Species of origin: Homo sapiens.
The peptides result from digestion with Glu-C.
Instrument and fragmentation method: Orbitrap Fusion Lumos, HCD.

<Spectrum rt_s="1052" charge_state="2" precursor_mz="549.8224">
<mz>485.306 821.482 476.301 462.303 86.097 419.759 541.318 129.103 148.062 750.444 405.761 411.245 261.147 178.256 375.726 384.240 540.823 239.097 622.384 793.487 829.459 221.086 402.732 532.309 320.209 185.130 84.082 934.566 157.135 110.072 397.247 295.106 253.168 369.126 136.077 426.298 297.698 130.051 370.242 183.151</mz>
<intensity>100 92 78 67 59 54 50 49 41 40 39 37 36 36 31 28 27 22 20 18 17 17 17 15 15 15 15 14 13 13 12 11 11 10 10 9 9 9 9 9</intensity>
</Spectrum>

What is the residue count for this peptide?
9 residues.

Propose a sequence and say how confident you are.
LRRNVQALE (99%)

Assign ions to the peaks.
imm(L/I): 86.10
y(1)-H2O: 130.05
y(1): 148.06
internal-AL-CO: 157.14
internal-AL: 185.13
b(2)-NH3: 253.17
y(2): 261.15
b(5)²⁺: 320.21
b(6)-NH3²⁺: 375.73
b(6)²⁺: 384.24
b(7)-NH3²⁺: 411.25
b(7)²⁺: 419.76
b(3): 426.30
b(8)²⁺: 476.30
p-H2O²⁺: 540.82
p-NH3²⁺: 541.32
b(5)-NH3: 622.38
b(6)-NH3: 750.44
b(7)-NH3: 821.48
y(7): 829.46
b(8)-NH3: 934.57